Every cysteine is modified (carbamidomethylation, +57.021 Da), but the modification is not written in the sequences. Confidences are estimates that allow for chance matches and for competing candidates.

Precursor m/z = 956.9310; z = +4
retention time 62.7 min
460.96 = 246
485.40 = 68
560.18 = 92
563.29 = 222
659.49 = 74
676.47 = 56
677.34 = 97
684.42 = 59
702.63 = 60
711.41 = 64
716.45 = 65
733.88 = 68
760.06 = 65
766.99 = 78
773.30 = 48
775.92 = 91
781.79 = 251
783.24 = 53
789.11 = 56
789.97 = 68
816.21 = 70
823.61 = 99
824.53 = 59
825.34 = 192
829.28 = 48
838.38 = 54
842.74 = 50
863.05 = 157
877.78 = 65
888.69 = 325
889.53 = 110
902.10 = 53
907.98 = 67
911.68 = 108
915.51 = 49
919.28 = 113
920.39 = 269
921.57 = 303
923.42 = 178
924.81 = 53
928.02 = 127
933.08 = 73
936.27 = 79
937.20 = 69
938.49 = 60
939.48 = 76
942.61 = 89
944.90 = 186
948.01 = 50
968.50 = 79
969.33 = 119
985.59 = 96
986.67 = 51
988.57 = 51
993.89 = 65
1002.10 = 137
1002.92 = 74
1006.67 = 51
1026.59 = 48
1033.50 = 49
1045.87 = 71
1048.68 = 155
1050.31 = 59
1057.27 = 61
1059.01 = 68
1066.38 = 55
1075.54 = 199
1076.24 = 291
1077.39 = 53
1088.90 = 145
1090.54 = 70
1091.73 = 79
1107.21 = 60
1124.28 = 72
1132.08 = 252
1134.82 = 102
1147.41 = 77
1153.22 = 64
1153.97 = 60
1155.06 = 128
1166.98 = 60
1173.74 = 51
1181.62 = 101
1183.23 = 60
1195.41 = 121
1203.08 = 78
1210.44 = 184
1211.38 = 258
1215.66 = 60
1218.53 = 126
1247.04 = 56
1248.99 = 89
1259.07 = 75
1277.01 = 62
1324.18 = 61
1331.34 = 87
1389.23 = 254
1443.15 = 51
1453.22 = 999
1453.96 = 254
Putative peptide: S(+79.97)KDEEADSDNYEVLFNLEELKLDQPFIDCIR (prob. 35%); or SKDEEADSDNY(+79.97)EVLFNLEELKLDQPFIDCIR (prob. 30%); or SKDEEADS(+79.97)DNYEVLFNLEELKLDQPFIDCIR (prob. 25%)
The site of the modification is ambiguous.
Taxon: Mus musculus; Measured neutral mass: 3823.695 Da
Explained peaks for the leading candidate: 460.96 = y7++, 563.29 = y4, 676.47 = y5, 781.79 = b13++, 823.61 = y6, 824.53 = y6 isotope, 863.05 = b15-H3PO4++, 888.69 = y14++, 911.68 = b15++, 920.39 = y7, 944.90 = y15++, 969.33 = b24+++ or b16++, 1002.10 = y16++, 1048.68 = y8, 1057.27 = b9, 1075.54 = y17++, 1132.08 = y18++, 1181.62 = y19++, 1211.38 = b20++, 1389.23 = b23++, 1453.22 = b24++

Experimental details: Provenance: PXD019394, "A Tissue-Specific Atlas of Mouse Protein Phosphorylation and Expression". Species sampled: Mus musculus. The sample: run type: fraction series; material: testis; extract: phosphopeptides, SCX-IMAC enrichment; fraction: 10. The peptides result from digestion with trypsin. The instrument in this experiment was LTQ Orbitrap; ions were fragmented by CID. Fragment tolerance: 0.5 m/z.